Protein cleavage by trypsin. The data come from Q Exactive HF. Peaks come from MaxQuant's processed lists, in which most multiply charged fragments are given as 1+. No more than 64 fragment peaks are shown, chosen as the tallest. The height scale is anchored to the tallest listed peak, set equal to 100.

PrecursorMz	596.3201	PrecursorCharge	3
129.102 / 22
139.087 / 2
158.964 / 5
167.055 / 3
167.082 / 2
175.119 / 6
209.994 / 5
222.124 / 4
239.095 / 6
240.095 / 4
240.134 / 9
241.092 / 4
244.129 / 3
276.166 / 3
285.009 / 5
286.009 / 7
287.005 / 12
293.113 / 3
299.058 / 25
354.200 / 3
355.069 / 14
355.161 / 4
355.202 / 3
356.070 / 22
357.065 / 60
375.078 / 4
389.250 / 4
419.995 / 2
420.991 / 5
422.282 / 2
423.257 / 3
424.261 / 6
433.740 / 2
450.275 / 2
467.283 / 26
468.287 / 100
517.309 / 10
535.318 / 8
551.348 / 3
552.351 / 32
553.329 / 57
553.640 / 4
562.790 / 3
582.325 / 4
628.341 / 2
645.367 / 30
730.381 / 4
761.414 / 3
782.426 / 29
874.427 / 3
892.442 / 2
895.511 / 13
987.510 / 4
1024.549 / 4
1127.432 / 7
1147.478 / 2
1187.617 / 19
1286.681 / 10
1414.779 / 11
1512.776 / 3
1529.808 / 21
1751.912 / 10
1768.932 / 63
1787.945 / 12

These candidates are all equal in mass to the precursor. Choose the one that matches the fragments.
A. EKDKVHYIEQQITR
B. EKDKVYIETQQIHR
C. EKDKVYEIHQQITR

C, sequence EKDKVYEIHQQITR. Matched b and y ion counts: 9 for A, 8 for B and 13 for C.

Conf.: almost certain
Identified fragments: 175.119 y1; 240.134 b2-H2O; 276.166 y2; 355.161 b3-H2O; 389.250 y3; 517.309 y4; 562.790 b9-H2O++; 582.325 b5-H2O; 628.341 y5-NH3; 645.367 y5; 782.426 y6; 874.427 b7-H2O; 892.442 b7; 895.511 y7; 987.510 b8-H2O; 1024.549 y8; 1187.617 y9; 1286.681 y10; 1414.779 y11; 1512.776 y12-NH3; 1529.808 y12